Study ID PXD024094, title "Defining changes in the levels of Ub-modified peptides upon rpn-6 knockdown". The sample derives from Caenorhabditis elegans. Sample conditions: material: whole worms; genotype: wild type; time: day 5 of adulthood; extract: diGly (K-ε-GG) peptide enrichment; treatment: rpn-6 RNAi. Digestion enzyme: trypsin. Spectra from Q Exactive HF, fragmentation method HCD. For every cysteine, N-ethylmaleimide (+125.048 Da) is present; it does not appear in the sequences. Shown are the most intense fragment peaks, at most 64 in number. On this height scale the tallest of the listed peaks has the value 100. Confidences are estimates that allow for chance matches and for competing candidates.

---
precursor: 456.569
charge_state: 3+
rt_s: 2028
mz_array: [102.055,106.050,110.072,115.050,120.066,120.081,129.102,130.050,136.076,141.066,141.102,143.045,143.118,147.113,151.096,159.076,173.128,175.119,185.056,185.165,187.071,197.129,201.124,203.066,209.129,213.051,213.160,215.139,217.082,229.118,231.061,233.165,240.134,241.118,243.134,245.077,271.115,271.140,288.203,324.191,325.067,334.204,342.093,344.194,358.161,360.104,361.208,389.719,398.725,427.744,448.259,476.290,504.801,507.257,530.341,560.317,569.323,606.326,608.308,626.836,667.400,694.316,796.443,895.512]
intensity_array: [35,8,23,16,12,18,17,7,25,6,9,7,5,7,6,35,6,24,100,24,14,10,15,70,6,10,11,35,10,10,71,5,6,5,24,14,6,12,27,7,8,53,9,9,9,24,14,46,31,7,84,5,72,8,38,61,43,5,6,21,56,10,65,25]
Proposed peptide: DDELVEHK(gg)IR - 99%
PTMs: a diglycine remnant of ubiquitin on K8
Share of listed intensity explained: 71%
Protein's organism: Caenorhabditis elegans
Specificity: one end was not made by the enzyme
Order not shown by the fragments: none
Fragment matches: y1 175.119, y2 288.203, y3 530.341, y4 667.400, y4^2 334.204, y5 796.443, y5^2 398.725, y6 895.512, y6^2 448.259, y7^2 504.801, y8^2 569.323, y9^2 626.836, b2 231.061, b3 360.104, y5-H2O^2 389.719, y8-H2O^2 560.317, b2-H2O 213.051, b3-H2O 342.093, a2 203.066, int. LV-CO 185.165, int. VE-CO 201.124, int. LV 213.160, int. EL-CO 215.139, int. DE-CO 217.082, int. VE 229.118, int. EL 243.134, int. DE 245.077, int. DEL 358.161, imm. E 102.055, imm. H 110.072